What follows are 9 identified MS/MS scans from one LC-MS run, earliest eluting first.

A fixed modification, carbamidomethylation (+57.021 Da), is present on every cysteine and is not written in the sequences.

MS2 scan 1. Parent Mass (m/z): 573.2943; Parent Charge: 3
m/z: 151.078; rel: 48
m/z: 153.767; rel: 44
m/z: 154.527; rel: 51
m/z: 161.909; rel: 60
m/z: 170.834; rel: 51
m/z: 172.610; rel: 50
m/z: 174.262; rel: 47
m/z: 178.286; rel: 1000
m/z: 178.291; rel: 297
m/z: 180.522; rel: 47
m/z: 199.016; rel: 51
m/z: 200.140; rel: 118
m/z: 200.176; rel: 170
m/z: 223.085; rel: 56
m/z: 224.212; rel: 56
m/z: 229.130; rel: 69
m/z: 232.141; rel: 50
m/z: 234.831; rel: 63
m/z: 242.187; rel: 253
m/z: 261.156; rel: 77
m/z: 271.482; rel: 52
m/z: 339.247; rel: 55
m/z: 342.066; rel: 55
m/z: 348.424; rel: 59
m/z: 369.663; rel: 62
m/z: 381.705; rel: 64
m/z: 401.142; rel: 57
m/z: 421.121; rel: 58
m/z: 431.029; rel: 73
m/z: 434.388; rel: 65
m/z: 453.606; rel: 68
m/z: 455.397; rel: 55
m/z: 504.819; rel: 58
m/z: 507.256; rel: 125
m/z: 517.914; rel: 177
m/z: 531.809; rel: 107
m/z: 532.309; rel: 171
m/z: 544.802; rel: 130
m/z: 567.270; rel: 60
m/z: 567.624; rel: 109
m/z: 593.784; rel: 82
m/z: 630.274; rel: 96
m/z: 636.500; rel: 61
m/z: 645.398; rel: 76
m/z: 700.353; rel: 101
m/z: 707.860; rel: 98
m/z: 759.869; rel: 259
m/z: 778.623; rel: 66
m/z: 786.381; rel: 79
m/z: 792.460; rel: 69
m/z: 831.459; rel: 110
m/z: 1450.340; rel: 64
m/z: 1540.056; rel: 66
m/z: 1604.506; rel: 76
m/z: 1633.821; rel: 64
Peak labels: 759.87 = y(14)^2, 532.31 = y(5), 544.80 = y(10)^2, 200.14 = b(2), 831.46 = y(8), 630.27 = b(6), 593.78 = b(11)^2, 786.38 = b(15)^2, 261.16 = y(2), 645.40 = y(6)
First choice: AKDEADEKDAIATVNK
Conf.: probable
Other possibilities: none close
Modified residues: none

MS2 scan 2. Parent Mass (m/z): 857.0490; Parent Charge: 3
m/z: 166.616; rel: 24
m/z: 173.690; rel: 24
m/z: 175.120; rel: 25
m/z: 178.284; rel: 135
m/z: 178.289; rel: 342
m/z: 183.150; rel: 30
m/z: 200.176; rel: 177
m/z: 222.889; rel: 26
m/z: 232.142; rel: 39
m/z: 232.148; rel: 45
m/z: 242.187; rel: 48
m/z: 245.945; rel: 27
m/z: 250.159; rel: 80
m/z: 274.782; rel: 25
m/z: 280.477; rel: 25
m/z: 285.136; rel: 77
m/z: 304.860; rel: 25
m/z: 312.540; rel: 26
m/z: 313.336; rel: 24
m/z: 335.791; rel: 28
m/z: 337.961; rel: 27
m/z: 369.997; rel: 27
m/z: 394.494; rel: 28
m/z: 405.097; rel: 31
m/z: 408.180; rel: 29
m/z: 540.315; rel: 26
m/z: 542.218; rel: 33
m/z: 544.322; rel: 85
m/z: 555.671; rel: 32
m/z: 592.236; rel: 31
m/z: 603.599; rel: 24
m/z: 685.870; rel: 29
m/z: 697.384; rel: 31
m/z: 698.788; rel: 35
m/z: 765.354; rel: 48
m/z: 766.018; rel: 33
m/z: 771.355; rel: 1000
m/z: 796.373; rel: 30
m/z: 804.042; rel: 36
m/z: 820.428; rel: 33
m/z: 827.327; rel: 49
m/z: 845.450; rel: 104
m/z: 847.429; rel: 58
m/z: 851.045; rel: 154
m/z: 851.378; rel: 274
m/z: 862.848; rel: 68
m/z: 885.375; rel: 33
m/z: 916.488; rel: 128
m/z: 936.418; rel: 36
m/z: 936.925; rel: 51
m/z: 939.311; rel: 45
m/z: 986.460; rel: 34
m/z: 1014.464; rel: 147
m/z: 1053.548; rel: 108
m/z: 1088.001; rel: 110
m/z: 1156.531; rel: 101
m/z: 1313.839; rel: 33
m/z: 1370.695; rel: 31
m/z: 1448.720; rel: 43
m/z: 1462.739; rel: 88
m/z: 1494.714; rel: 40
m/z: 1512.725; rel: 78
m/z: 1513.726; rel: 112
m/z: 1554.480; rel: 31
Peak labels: 771.36 = y(20)^3, 851.38 = parent-17^3, 851.05 = parent-18^3, 1014.46 = y(18)^2, 916.49 = y(8), 1088.00 = y(19)^2, 1053.55 = y(9), 845.45 = y(7), 1156.53 = y(20)^2, 544.32 = y(4), 862.85 = b(15)^2, 936.93 = y(16)^2 iso1, 827.33 = b(14)^2, 936.42 = y(16)^2, 542.22 = b(4), 175.12 = y(1)
First choice: CPHFGVCGGCQQQHASVDLQQR
Conf.: probable
Other possibilities: none close
Modified residues: only the fixed ones

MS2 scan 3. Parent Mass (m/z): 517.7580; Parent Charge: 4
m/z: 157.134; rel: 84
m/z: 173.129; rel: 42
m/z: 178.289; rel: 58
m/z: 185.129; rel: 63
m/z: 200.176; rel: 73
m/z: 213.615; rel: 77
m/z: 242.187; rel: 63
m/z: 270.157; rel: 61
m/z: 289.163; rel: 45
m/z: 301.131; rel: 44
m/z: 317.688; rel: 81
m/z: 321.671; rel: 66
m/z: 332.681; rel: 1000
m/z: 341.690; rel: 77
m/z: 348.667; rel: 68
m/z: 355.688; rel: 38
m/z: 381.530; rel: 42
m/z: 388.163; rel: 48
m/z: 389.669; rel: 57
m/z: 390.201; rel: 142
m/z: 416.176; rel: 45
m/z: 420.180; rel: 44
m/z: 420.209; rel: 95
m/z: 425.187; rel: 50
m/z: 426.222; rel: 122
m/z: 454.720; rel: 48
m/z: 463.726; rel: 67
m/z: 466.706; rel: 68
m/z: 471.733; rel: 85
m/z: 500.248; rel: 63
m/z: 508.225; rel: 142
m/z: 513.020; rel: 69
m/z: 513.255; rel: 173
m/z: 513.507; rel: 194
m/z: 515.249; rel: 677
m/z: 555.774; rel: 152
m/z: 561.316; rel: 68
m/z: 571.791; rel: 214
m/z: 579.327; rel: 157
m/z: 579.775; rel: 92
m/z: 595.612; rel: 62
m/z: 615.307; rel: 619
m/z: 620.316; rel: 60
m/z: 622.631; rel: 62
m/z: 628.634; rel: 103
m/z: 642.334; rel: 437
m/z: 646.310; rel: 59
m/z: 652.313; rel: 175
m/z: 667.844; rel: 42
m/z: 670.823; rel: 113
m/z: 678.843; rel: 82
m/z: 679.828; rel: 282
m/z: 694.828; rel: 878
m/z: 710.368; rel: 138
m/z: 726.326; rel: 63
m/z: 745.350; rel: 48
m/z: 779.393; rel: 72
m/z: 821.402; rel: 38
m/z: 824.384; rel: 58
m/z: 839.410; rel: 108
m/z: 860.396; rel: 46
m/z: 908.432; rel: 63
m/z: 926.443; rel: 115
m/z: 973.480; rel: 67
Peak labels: 515.25 = y(9)^2, 615.31 = y(11)^2, 642.33 = y(6), 679.83 = y(12)^2, 571.79 = y(10)^2, 513.51 = parent-17^4, 652.31 = y(18)^3, 513.26 = parent-18^4, 579.33 = b(6), 390.20 = y(7)^2, 710.37 = b(7), 926.44 = b(9), 670.82 = y(12)-18^2, 839.41 = b(8), 628.63 = y(17)^3, 420.21 = b(8)^2, 471.73 = y(8)^2, 157.13 = a(2), 779.39 = y(7), 561.32 = b(6)-18, 463.73 = b(9)^2, 321.67 = y(6)^2, 908.43 = b(9)-18, 185.13 = b(2), 595.61 = y(16)^3, 824.38 = y(15)^2, 454.72 = b(9)-18^2, 388.16 = SYH internal, 745.35 = y(13)^2, 301.13 = YH internal, 381.53 = y(10)^3, 355.69 = b(7)^2, 821.40 = b(8)-18
First choice: LAVHSAMESLSYHPNANAR
Conf.: secure
Other possibilities: none close
Modified residues: none

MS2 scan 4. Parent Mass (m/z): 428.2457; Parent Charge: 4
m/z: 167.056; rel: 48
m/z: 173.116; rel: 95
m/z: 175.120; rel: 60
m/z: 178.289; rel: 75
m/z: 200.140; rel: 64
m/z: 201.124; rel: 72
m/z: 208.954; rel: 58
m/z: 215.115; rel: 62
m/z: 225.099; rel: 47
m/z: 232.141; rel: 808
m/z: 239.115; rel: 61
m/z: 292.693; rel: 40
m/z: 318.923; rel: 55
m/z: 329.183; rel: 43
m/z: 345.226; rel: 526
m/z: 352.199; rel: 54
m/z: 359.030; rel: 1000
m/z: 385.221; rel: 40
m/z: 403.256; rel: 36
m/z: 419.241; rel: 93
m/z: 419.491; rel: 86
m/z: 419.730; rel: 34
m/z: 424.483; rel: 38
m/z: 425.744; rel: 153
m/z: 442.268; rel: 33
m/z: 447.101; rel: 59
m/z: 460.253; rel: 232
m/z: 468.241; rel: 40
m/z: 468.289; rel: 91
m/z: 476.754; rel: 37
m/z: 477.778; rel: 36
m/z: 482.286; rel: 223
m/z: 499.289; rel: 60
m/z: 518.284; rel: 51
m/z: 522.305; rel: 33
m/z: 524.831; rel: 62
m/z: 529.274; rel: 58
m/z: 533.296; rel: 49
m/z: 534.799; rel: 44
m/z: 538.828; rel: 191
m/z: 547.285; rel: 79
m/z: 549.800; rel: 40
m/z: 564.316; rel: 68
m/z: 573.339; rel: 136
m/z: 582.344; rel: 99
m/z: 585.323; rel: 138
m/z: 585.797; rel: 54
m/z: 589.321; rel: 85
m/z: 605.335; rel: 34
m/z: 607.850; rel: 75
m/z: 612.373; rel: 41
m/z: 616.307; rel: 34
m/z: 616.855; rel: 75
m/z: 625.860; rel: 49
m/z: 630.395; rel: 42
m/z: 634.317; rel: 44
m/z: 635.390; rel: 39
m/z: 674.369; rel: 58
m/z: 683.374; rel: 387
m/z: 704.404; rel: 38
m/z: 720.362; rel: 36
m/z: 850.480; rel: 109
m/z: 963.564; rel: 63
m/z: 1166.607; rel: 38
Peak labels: 232.14 = y(2), 345.23 = y(3), 683.37 = b(13)^2, 460.25 = y(4), 482.29 = b(9)^2, 538.83 = b(10)^2, 425.74 = b(8)^2, 573.34 = b(11)-18^2, 850.48 = b(8), 582.34 = b(11)^2, 173.12 = y(3)^2, 547.29 = y(5), 616.86 = b(12)-18^2, 201.12 = IS internal, 200.14 = b(2), 963.56 = b(9), 215.12 = y(2)-17, 239.12 = TH internal, 175.12 = y(1), 499.29 = b(5), 674.37 = b(13)-18^2, 529.27 = y(5)-18, 352.20 = ITH internal, 625.86 = b(12)^2, 634.32 = y(6), 329.18 = b(3), 612.37 = b(6), 549.80 = y(10)^2, 616.31 = y(6)-18, 442.27 = b(4)
First choice: AKELGITHIISSDLGR
Conf.: secure
Other possibilities: none close
Modified residues: none

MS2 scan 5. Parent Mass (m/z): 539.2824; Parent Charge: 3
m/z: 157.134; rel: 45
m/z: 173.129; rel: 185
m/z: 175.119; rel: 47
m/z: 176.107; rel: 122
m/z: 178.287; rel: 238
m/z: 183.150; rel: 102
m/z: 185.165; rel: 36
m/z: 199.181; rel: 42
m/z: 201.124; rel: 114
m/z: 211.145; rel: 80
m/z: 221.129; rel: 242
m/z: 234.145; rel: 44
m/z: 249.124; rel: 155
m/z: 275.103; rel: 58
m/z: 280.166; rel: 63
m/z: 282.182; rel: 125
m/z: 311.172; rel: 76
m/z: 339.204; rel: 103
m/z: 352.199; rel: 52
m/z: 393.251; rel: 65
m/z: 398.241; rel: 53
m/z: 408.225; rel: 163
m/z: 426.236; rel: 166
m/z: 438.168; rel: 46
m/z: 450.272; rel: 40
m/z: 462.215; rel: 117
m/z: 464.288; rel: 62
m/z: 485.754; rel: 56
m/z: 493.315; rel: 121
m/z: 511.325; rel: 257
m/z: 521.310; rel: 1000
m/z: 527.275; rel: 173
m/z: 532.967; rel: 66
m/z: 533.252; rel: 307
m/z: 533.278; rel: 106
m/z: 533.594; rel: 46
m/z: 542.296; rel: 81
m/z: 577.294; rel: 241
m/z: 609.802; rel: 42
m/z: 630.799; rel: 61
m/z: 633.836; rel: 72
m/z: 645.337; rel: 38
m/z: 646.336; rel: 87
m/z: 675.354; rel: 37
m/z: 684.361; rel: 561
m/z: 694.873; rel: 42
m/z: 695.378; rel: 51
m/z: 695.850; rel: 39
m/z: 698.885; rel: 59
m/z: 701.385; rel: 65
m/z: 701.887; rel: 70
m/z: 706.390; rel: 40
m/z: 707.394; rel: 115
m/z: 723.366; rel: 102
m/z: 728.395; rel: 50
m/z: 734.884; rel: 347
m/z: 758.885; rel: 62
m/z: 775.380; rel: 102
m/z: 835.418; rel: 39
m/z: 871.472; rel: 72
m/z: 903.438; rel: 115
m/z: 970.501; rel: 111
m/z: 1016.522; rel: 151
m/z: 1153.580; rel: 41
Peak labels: 533.28 = parent-18^3, 723.37 = y(12)^2, 758.89 = y(13)^2, 398.24 = b(4), 175.12 = y(1), 609.80 = y(10)^2
First choice: VANIYDSLHPAM[Oxidation]LR
Conf.: probable
Other possibilities: none close
Modified residues: oxidation on M12

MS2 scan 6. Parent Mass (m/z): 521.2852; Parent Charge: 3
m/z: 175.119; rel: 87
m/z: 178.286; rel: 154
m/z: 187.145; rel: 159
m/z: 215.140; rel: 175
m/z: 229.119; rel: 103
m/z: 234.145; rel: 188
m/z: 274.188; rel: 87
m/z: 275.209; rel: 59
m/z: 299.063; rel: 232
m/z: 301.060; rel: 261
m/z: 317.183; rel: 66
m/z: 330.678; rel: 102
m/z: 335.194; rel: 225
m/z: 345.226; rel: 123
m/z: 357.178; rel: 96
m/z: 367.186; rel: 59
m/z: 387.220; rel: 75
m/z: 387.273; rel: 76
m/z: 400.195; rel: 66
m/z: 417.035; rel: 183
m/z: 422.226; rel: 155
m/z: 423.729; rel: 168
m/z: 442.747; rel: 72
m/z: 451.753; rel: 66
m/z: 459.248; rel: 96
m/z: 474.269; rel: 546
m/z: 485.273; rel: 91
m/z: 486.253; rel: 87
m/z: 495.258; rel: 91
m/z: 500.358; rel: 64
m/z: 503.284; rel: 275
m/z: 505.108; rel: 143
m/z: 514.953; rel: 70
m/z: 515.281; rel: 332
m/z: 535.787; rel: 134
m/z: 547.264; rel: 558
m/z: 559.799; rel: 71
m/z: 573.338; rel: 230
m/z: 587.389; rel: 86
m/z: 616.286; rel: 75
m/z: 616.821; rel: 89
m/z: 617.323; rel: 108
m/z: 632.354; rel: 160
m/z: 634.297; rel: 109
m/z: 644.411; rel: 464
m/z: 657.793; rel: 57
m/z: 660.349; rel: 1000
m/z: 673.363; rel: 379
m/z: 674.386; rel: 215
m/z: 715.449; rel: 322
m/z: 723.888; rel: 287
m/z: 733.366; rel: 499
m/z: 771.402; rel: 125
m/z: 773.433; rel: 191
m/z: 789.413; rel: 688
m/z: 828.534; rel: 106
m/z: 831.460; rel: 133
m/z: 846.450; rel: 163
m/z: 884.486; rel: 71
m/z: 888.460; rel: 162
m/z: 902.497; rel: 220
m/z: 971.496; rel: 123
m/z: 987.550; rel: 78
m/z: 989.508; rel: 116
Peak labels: 660.35 = b(6), 789.41 = y(7), 547.26 = b(5), 474.27 = y(4), 515.28 = parent-18^3, 503.28 = EFII internal, 573.34 = y(5), 902.50 = y(8), 674.39 = y(6), 773.43 = b(7), 888.46 = b(8), 632.35 = a(6), 535.79 = b(10)-18^2, 771.40 = y(7)-18, 345.23 = y(3), 971.50 = b(9)-18, 989.51 = b(9), 229.12 = ID internal, 330.68 = b(6)^2, 495.26 = b(9)^2, 175.12 = y(1), 274.19 = y(2), 486.25 = b(9)-18^2, 387.22 = b(7)^2, 442.75 = y(8)-18^2, 884.49 = y(8)-18, 451.75 = y(8)^2, 400.20 = b(4)
First choice: RGGEFIIDTVEAVR
Conf.: secure
Other possibilities: none close
Modified residues: none

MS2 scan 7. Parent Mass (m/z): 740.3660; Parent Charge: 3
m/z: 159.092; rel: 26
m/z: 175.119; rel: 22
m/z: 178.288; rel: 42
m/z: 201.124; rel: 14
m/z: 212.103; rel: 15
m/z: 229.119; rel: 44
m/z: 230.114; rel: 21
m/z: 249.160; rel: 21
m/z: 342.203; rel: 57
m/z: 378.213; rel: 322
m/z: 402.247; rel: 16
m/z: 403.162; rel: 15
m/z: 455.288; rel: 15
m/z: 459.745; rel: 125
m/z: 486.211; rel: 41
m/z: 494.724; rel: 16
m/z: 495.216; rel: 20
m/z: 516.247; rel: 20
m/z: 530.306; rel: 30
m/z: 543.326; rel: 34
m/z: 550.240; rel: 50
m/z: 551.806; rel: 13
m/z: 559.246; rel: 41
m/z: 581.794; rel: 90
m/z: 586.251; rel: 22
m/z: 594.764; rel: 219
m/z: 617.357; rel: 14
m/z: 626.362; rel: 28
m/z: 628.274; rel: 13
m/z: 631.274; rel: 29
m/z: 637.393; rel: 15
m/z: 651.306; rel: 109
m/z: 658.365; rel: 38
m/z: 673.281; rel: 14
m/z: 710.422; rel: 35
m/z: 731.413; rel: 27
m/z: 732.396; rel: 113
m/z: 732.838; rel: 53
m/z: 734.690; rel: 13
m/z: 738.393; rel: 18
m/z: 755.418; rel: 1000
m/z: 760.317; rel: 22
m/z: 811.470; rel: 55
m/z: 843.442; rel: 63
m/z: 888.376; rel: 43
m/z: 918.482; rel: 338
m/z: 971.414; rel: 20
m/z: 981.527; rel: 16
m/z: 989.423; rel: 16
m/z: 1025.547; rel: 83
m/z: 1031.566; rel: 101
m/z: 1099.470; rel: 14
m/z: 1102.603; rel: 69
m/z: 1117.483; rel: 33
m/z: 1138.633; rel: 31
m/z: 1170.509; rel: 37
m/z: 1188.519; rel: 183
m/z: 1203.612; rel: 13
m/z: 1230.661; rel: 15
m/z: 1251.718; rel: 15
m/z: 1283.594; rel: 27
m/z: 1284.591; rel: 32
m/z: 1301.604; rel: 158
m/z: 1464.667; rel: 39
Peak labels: 755.42 = y(6), 918.48 = y(7), 378.21 = y(6)^2, 1188.52 = b(10), 1301.60 = b(11), 459.75 = y(7)^2, 1031.57 = y(8), 1102.60 = y(9), 229.12 = LD internal, 888.38 = b(7), 1464.67 = b(12), 658.37 = y(5), 1170.51 = b(10)-18, 1117.48 = b(9), 1284.59 = b(11)-18 iso1, 530.31 = y(4), 631.27 = b(5), 1283.59 = b(11)-18, 159.09 = imm(W), 760.32 = b(6), 175.12 = y(1), 230.11 = QT internal, 971.41 = b(8)-18, 516.25 = b(4), 738.39 = y(6)-17, 402.25 = y(3), 989.42 = b(8), 403.16 = b(3), 212.10 = QT-18 internal, 1230.66 = y(10), 201.12 = LD-28 internal, 1099.47 = b(9)-18, 734.69 = parent-17^3, 551.81 = y(9)^2
First choice: WSELDEQTQALYPQQNLR
Conf.: secure
Other possibilities: none close
Modified residues: none

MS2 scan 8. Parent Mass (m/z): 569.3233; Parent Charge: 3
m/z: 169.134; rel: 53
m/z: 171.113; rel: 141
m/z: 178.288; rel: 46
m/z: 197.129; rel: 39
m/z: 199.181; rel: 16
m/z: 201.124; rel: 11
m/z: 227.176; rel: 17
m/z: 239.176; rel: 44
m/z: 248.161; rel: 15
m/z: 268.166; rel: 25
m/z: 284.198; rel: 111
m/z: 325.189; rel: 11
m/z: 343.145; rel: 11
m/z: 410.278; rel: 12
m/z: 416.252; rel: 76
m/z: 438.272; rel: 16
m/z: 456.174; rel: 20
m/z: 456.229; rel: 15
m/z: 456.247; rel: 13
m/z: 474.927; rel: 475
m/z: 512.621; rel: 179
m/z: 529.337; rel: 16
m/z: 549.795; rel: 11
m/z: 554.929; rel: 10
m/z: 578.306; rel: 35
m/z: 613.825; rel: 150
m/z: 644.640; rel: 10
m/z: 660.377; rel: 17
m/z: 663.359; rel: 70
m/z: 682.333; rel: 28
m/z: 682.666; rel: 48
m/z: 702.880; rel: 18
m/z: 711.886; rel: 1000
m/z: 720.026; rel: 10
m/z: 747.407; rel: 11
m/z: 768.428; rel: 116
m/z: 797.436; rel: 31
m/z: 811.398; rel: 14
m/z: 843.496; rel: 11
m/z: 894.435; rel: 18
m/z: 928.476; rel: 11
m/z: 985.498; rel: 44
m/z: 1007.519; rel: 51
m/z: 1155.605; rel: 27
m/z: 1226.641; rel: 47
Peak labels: 711.89 = y(14)^2, 474.93 = y(14)^3, 512.62 = y(15)^3, 613.83 = y(12)^2, 171.11 = b(2), 768.43 = y(15)^2, 284.20 = b(3), 416.25 = y(4), 663.36 = y(13)^2, 169.13 = PV-28 internal, 1226.64 = y(12), 985.50 = y(9), 197.13 = PV internal, 578.31 = y(11)^2, 797.44 = y(7), 1155.61 = y(11), 268.17 = PVA internal, 702.88 = y(14)-18^2, 660.38 = y(6), 529.34 = y(5), 438.27 = PVAGL internal, 456.23 = y(8)-17^2, 248.16 = y(2), 928.48 = y(8), 549.80 = y(10)^2, 325.19 = PVAG internal
First choice: AVIPVAGLGMHMLPATK
Conf.: secure
Other possibilities: none close
Modified residues: none

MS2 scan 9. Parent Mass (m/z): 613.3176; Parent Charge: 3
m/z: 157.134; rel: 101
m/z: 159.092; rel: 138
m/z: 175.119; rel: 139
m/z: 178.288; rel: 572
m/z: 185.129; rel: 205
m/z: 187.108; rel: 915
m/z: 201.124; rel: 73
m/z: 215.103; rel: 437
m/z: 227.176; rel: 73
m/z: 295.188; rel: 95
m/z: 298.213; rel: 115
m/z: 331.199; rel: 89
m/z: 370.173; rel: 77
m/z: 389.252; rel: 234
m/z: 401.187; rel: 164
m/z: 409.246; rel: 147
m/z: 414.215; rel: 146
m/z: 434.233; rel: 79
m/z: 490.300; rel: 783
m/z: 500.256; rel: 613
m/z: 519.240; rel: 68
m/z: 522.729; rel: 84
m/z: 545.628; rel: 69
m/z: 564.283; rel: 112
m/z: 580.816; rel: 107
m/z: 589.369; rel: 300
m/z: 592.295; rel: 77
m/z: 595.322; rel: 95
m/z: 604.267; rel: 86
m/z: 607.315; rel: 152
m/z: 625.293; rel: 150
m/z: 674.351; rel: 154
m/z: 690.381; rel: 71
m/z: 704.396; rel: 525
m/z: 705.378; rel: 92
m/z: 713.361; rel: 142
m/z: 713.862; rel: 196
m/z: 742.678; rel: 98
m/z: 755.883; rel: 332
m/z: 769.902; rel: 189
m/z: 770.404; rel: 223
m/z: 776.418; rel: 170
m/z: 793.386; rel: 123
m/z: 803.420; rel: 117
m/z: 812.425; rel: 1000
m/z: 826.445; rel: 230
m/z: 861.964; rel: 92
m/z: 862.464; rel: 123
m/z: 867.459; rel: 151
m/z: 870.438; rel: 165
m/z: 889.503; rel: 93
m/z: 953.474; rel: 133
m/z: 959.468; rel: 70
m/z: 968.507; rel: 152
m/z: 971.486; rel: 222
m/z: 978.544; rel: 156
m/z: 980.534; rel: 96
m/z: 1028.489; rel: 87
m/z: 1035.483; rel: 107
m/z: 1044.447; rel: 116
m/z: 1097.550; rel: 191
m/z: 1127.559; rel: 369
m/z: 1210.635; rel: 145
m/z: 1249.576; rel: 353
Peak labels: 812.43 = y(13)^2, 187.11 = a(2), 490.30 = y(4), 704.40 = y(6), 215.10 = b(2), 1249.58 = b(10), 755.88 = y(12)^2, 589.37 = y(5), 389.25 = y(3), 971.49 = b(8), 1097.55 = y(9), 870.44 = b(7), 674.35 = y(11)^2, 968.51 = y(8), 607.32 = parent-18^3, 867.46 = y(7), 625.29 = b(10)^2, 414.22 = IYH internal, 1210.64 = y(10), 175.12 = y(1), 953.47 = b(8)-18, 862.46 = y(14)^2 iso1, 803.42 = y(13)-18^2, 295.19 = y(5)^2, 861.96 = y(14)^2, 434.23 = y(7)^2, 201.12 = VT internal
First choice: DVIYHIETYDVTTIR
Conf.: secure
Other possibilities: none close
Modified residues: none

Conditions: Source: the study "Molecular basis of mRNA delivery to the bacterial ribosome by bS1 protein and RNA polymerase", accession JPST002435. The sample was sourced from Escherichia coli. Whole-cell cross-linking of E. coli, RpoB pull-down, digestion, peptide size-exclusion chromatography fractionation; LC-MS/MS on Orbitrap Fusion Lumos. Conditions of this sample: fraction: peptide SEC fraction 10. Digestion enzyme: trypsin. Instrument = Orbitrap Fusion Lumos; fragmentation = HCD.